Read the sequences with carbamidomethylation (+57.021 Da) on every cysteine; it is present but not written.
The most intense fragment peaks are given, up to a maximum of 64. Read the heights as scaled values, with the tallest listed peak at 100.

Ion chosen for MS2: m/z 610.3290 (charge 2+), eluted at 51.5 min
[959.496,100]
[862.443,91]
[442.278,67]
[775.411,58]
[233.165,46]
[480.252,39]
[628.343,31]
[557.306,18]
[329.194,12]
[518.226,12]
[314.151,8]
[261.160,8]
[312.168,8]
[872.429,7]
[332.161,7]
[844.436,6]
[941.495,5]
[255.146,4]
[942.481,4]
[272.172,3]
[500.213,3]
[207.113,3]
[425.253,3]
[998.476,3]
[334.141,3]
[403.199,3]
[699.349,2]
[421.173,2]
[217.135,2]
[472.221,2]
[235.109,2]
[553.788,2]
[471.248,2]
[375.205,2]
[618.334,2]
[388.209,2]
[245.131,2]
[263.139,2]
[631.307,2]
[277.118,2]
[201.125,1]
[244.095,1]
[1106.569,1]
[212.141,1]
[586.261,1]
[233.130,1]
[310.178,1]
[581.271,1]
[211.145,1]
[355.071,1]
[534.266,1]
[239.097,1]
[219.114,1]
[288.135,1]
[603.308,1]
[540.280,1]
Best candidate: LFPSFADIGPR, probability 0.99
Calculated monoisotopic mass: 1218.6397 Da; Bonds covered: 9 of 10; Observed mass: 1218.643 Da
Assigned peaks:
[959.496,100] "y9"
[862.443,91] "y8"
[442.278,67] "y4"
[775.411,58] "y7"
[233.165,46] "a2"
[480.252,39] "y9(2+)"
[628.343,31] "y6"
[557.306,18] "y5"
[329.194,12] "y3"
[518.226,12] "internal PSFAD"
[314.151,8] "internal FPS-H2O"
[261.160,8] "b2"
[312.168,8] "y3-NH3"
[872.429,7] "unassigned"
[332.161,7] "internal FPS"
[844.436,6] "y8-H2O"
[941.495,5] "unassigned"
[255.146,4] "y2-NH3"
[942.481,4] "unassigned"
[272.172,3] "y2"
[500.213,3] "unassigned"
[207.113,3] "internal SF-CO"
[425.253,3] "y4-NH3"
[998.476,3] "unassigned"
[334.141,3] "internal FAD"
[403.199,3] "internal PSFA"
[699.349,2] "unassigned"
[421.173,2] "internal SFAD"
[217.135,2] "internal FP-CO"
[472.221,2] "unassigned"
[235.109,2] "internal SF"
[553.788,2] "y10(2+)"
[471.248,2] "y9-H2O(2+)"
[375.205,2] "unassigned"
[618.334,2] "unassigned"
[388.209,2] "y7(2+)"
[245.131,2] "internal FP"
[263.139,2] "unassigned"
[631.307,2] "internal PSFADI"
[277.118,2] "unassigned"
[201.125,1] "unassigned"
[244.095,1] "unassigned"
[1106.569,1] "y10"
[212.141,1] "unassigned"
[586.261,1] "unassigned"
[233.130,1] "unassigned"
[310.178,1] "unassigned"
[581.271,1] "unassigned"
[211.145,1] "unassigned"
[355.071,1] "unassigned"
[534.266,1] "unassigned"
[239.097,1] "unassigned"
[219.114,1] "internal FA"
[288.135,1] "unassigned"
[603.308,1] "unassigned"
[540.280,1] "y5-NH3"

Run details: Sample from Galleria mellonella. Recorded for this sample: material: saliva; time: larva; medium: beeswax. Proteins were cut into peptides with trypsin. Instrument | Q Exactive HF.